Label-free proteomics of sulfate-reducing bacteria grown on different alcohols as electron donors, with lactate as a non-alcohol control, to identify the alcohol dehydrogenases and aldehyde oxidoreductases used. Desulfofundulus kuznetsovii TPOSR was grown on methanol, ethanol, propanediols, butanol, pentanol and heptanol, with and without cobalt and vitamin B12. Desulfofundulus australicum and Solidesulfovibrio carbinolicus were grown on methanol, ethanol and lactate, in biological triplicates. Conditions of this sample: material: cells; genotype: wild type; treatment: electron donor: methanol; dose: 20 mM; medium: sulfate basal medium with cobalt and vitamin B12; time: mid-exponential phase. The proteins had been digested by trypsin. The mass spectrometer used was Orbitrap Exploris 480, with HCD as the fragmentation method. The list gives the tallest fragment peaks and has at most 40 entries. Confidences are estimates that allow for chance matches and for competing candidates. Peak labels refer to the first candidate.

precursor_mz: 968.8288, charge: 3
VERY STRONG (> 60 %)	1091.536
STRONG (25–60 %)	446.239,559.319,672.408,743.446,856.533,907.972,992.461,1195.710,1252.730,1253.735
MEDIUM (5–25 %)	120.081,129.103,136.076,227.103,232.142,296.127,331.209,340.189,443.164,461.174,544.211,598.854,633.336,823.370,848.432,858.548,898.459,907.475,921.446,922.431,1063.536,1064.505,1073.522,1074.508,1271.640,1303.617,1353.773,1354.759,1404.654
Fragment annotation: 227.103: internal PE, 232.142: y2, 331.209: y3, 340.189: internal PEL, 446.239: y4, 461.174: internal PDTM[+15.9949], 559.319: y5, 633.336: internal PHEVAV, 672.408: y6, 743.446: y7, 856.533: y8, 898.459: y17-18^2, 907.475: y17^2, 907.972: y17^2+i, 992.461: b9, 1063.536: a10, 1073.522: b10-18, 1074.508: b10-17, 1091.536: b10, 1195.710: y11, 1252.730: y12, 1253.735: y12+i, 1303.617: b12, 1353.773: y13, 1404.654: b13
Potential peptides: {"GWNTPHEVAVPDTM[+15.9949]TGPELLALLDVGR": "secure, 99%"}
PTMs: oxidation on M14; Elemental formula: C128H202N34O41S; Error: +5.4 ppm; Share of listed intensity explained: 80%; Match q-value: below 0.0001; Residues the ladder does not order: G1-A9, P11-D12, P17-L19, G26-R27